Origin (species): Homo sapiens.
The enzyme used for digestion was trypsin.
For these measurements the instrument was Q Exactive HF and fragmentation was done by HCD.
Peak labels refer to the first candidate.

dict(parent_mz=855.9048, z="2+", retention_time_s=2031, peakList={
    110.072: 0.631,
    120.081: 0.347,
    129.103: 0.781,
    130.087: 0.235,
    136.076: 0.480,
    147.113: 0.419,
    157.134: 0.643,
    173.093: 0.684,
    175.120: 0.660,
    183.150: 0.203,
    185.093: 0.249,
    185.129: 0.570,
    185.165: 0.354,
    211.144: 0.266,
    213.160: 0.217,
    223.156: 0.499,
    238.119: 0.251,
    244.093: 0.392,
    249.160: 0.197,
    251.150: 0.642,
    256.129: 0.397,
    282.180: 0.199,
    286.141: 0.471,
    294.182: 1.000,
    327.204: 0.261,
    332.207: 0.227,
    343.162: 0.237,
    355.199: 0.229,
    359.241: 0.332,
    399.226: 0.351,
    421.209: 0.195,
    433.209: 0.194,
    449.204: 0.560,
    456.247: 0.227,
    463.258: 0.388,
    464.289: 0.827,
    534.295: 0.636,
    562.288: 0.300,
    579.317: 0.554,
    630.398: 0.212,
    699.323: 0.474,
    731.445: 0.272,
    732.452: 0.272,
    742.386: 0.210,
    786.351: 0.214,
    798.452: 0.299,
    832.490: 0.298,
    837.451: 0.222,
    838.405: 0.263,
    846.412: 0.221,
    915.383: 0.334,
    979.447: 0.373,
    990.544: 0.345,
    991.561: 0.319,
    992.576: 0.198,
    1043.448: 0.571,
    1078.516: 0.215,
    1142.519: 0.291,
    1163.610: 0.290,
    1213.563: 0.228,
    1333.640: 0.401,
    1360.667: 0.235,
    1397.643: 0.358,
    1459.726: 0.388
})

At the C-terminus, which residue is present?
Arginine, written R.

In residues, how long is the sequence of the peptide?
Its length is 15 residues.

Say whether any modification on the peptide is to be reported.
Yes. Modification list: oxidation on M12.

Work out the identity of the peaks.
120.081 immonium F, 157.134 a2, 175.120 y1, 185.129 b2, 699.323 y12²⁺, 786.351 y6, 915.383 y7, 979.447 y8-CH4SO, 1043.448 y8, 1078.516 y9-CH4SO, 1142.519 y9, 1213.563 y10, 1333.640 y12-CH4SO, 1397.643 y12

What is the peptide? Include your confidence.
  ALEPSAVQEEFM[+15.9949]TSR [0.99]